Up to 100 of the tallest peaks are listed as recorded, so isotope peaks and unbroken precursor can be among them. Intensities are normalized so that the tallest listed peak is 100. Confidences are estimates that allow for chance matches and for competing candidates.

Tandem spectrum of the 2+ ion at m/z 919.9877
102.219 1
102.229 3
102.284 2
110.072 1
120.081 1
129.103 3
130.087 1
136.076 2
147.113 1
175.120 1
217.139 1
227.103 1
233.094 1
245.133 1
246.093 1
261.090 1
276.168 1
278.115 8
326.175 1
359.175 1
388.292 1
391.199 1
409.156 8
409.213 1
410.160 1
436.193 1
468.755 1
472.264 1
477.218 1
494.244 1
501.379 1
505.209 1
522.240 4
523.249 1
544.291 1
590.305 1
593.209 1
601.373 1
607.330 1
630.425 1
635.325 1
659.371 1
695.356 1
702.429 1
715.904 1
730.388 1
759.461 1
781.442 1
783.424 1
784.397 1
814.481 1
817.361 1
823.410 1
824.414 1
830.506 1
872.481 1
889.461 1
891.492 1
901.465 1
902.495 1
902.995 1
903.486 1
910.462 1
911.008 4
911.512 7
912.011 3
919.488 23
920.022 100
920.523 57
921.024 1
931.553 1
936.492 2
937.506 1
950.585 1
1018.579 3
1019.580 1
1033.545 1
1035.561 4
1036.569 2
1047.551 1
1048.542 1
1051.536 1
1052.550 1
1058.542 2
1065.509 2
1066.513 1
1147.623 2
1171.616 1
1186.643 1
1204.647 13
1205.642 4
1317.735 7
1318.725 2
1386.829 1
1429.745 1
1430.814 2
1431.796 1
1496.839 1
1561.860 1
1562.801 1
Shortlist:
1. YNMLIGESTAEEIKIK	99%
Chemical formula: C81H135N19O27S | Calculated mass: 1837.9496 Da | Matched intensity: 23% | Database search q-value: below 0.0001 | From protein: Cell shape-determining protein MreB (mreB-1, Q72DZ0) | Taxon: Nitratidesulfovibrio vulgaris | Observed mass: 1837.961 Da | Residues the ladder does not order: Y1-N2, K14-I15
Marked peaks: 129.103 (y1-H2O), 130.087 (y1-NH3), 136.076 (imm. Y), 147.113 (y1), 217.139 (ML-CO internal), 245.133 (ML internal), 246.093 (NM internal), 261.090 (b2-NH3), 278.115 (b2), 359.175 (NML internal), 388.292 (y3), 409.156 (b3), 410.160 (b3 13C), 472.264 (NMLI internal), 494.244 (a4), 501.379 (y4), 505.209 (b4-NH3), 522.240 (b4), 523.249 (b4 13C), 607.330 (a5), 630.425 (y5), 635.325 (b5), 659.371 (y12^2), 715.904 (y13^2), 759.461 (y6), 781.442 (y14^2), 830.506 (y7), 931.553 (y8), 1018.579 (y9), 1019.580 (y9 13C), 1147.623 (y10), 1186.643 (y11-H2O), 1204.647 (y11), 1205.642 (y11 13C), 1317.735 (y12), 1430.814 (y13), 1561.860 (y14)

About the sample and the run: Species in the dataset: Nitratidesulfovibrio vulgaris str. Hildenborough and Methanococcus maripaludis S2. The sample: material: whole cells; medium: CCMA medium, anaerobic, 37 °C; time: stationary phase. Proteins were digested with trypsin. Recorded with HCD fragmentation (instrument: Orbitrap Exploris 480).